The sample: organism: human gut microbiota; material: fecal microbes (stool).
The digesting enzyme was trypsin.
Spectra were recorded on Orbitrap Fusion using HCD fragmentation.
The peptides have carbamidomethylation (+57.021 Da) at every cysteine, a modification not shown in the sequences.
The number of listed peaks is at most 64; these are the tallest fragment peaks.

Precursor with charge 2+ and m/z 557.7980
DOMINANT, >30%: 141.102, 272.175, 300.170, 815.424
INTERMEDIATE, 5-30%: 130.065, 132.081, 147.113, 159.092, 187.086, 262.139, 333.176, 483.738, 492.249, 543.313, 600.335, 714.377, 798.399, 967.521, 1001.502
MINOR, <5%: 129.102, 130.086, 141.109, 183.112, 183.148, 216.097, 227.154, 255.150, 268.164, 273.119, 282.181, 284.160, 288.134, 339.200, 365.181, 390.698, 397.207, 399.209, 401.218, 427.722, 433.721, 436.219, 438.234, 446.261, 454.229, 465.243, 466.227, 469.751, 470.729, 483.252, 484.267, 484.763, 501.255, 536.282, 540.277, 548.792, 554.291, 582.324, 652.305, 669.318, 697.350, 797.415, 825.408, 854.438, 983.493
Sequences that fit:
1. LWTNGPIADK: secure
Mods: none | Monoisotopic mass: 1113.5819 Da | Intensity explained: 67%
Fragment assignments:
- 129.102: y1-18
- 130.086: y1-17
- 147.113: y1
- 159.092: immonium W
- 216.097: internal-TN
- 262.139: y2
- 268.164: internal-GPI
- 272.175: a2
- 273.119: internal-TNG
- 282.181: internal-PIA
- 288.134: internal-WT
- 300.170: b2
- 333.176: y3
- 339.200: internal-GPIA
- 397.207: internal-PIAD
- 399.209: y8-18^2
- 401.218: b3
- 446.261: y4
- 492.249: y9-18^2
- 501.255: y9^2
- 543.313: y5
- 548.792: precursor-18^2
- 582.324: y6-18
- 600.335: y6
- 652.305: b6-17
- 697.350: y7-17
- 714.377: y7
- 797.415: y8-18
- 798.399: y8-17
- 815.424: y8
- 983.493: y9-18
- 1001.502: y9